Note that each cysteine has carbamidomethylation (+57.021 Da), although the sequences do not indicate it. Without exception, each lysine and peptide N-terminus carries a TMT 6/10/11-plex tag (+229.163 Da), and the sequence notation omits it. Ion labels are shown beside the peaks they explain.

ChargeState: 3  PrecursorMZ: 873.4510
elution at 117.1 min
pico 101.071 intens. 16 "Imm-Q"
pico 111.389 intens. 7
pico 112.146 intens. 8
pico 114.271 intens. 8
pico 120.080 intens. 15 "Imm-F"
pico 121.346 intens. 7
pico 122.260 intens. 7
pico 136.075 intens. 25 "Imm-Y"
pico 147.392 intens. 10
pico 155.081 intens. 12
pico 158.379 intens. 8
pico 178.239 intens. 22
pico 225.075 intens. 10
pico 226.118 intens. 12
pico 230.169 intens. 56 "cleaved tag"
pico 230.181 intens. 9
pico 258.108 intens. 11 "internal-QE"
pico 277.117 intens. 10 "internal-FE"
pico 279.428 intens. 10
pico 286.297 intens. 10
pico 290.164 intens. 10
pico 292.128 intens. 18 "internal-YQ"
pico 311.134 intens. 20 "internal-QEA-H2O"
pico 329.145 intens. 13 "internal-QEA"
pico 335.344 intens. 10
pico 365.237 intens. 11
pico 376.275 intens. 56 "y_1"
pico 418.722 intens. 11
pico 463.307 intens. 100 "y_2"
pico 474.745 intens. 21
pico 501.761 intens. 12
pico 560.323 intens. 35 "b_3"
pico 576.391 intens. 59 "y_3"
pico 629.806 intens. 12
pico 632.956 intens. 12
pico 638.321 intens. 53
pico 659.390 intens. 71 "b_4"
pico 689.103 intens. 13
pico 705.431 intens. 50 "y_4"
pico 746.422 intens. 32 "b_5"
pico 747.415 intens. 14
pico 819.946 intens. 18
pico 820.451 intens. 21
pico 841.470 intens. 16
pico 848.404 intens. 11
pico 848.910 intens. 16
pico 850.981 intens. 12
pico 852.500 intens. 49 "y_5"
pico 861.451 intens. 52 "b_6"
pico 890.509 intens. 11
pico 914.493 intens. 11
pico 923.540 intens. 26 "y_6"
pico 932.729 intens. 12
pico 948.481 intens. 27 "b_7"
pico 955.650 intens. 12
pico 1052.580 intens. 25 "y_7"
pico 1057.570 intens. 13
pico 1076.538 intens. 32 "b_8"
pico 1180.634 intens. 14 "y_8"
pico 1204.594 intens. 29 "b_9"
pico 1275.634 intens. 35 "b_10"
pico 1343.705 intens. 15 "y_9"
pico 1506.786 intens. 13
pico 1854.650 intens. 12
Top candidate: QTTVSN(deam)SQQAYQEAFEISK 0.98
Chemical formula: C108[13C]8H182N26[15N]2O40
Calculated mass: 2617.3277 Da
Error: +1.3 ppm
Cleavages seen: 16 of 18
From protein: 14-3-3 domain-containing protein (YWHAB, A0ABI7YDN1)
Residues: 171-189
Measured neutral mass: 2617.331 Da

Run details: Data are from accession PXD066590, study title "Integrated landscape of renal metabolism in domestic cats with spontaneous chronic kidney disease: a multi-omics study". The sample material stems from Felis catus. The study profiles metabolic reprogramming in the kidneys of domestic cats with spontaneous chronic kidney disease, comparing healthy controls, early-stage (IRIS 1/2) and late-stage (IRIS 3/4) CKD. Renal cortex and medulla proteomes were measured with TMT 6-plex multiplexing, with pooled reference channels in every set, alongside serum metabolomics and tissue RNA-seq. Experimental condition: material: kidney cortex. Proteins were proteolysed with trypsin. Instrument of acquisition: Orbitrap Fusion Lumos.